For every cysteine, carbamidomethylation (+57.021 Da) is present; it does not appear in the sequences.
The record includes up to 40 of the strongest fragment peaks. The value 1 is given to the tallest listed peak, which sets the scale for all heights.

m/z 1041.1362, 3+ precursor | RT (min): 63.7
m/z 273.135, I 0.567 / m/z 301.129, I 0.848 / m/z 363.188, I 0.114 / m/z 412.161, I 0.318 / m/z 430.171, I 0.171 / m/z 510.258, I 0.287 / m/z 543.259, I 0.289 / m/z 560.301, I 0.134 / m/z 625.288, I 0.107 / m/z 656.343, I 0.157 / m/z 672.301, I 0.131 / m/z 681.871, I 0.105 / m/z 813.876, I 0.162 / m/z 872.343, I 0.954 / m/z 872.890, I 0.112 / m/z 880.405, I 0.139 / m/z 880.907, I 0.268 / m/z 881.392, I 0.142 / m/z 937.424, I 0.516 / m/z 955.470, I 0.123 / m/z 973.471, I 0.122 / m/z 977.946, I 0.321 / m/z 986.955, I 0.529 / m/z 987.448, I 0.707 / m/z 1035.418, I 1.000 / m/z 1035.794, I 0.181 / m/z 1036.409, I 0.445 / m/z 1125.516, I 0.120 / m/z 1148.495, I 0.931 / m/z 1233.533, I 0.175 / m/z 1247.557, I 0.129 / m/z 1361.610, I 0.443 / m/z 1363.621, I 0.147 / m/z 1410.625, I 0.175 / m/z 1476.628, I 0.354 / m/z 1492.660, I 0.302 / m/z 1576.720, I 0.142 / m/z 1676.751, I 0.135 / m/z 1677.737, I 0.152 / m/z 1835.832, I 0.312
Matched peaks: 273.135 = a2, 301.129 = b2, 363.188 = y3, 412.161 = b3-H2O, 430.171 = b3, 510.258 = y4, 543.259 = b4, 625.288 = y5, 656.343 = b5, 672.301 = b11++, 813.876 = b14-H2O++, 872.343 = y7, 880.405 = b15++, 880.907 = b15++ isotope, 937.424 = b16++, 977.946 = b17-H2O++, 986.955 = b17++, 987.448 = b17++ isotope, 1035.418 = y8, 1148.495 = y9, 1247.557 = y10, 1361.610 = y11, 1410.625 = y24++, 1476.628 = y12, 1676.751 = y14
Candidate sequences:
1. HYELLNYSEHGTTVDNVLYSCDFSEK picked at isotope +1, probability 0.90
Modified residues: only the fixed ones
Elemental formula: C137H198N34O48S
Explained intensity: 78%
Backbone bonds with an ion: 15 of 25
Protein: PHD finger protein 12 (PHF12, Q96QT6)
Protein positions: 851-876
Organism: Homo sapiens
Order not fixed by the main ion series: H1-Y2, N6-G11, T13-V14, S20-C21, S24-K26

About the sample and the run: Source species: Homo sapiens. Experimental condition: strain: U2OS; treatment: hydroxyurea; time: 24 h; extract: His10-SUMO-2 conjugate purification (denaturing). Proteolysis was carried out with trypsin. How were the ions fragmented? By HCD.